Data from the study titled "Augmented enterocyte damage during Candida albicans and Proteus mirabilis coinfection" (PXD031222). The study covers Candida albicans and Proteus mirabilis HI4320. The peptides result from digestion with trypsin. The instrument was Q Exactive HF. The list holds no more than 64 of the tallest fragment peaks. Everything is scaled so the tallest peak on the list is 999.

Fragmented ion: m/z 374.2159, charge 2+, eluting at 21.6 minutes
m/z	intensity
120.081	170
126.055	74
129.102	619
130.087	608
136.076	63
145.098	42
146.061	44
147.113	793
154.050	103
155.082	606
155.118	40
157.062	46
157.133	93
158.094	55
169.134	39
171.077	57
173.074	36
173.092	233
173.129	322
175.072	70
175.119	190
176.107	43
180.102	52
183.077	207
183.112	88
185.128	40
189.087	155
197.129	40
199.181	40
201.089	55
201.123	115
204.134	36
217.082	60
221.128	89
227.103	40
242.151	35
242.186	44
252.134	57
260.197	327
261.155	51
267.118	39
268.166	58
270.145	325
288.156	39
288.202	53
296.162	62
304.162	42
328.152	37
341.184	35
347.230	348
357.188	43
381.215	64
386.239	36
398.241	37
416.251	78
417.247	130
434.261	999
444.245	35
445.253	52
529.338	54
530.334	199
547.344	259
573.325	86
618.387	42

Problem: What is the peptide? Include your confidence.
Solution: EALSSIK
P(correct): 0.98

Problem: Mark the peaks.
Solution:
y4: 434.261
y1: 147.113
y1-H2O: 129.102
y1-NH3: 130.087
y3: 347.230
y2: 260.197
internal LSS-H2O: 270.145
internal LS-CO: 173.129
y5: 547.344
a2: 173.092
b2-H2O: 183.077
internal LS: 201.123
internal AL-CO: 157.133
internal LS-H2O: 183.112
y4-H2O: 416.251
internal SS: 175.072
b3-H2O: 296.162
b2: 201.089
y5-H2O: 529.338
internal SS-H2O: 157.062
y2-H2O: 242.186
y6: 618.387
internal AL: 185.128
internal LSS: 288.156

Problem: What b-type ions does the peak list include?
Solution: b2.

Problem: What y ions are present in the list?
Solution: y1, y2, y3, y4, y5 and y6.